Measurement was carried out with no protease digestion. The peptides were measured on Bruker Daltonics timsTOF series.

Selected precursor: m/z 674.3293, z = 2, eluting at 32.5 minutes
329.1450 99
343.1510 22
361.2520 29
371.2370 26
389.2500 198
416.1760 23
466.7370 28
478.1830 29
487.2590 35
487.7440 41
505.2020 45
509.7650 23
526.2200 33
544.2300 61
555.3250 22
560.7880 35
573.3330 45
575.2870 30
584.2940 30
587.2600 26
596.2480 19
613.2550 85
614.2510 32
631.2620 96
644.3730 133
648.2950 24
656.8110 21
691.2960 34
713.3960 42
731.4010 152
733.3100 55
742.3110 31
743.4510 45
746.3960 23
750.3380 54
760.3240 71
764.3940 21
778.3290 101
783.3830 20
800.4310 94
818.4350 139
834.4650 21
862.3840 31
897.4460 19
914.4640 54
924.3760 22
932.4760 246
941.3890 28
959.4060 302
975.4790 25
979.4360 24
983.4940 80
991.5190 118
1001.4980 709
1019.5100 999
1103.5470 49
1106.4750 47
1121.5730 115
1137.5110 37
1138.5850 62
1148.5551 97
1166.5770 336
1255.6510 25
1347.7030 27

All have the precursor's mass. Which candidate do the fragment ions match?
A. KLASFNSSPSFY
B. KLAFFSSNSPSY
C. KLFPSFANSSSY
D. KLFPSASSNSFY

Answer: D
b and y ions with a match: 7 for A, 2 for B, 6 for C and 13 for D.

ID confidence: almost certain
Assigned peaks:
y2	329.1450
a3	361.2520
b3-H2O	371.2370
b3	389.2500
y3	416.1760
b9^2	466.7370
internal PSASSN	544.2300
b5-H2O	555.3250
b5	573.3330
b11-NH3^2	575.2870
b6	644.3730
b7-H2O	713.3960
b7	731.4010
b8-H2O	800.4310
b8	818.4350
b9-H2O	914.4640
b9	932.4760
y9-H2O	941.3890
y9	959.4060
a10	991.5190
b10-H2O	1001.4980
b10	1019.5100
y10	1106.4750
a11	1138.5850
b11-H2O	1148.5551
b11	1166.5770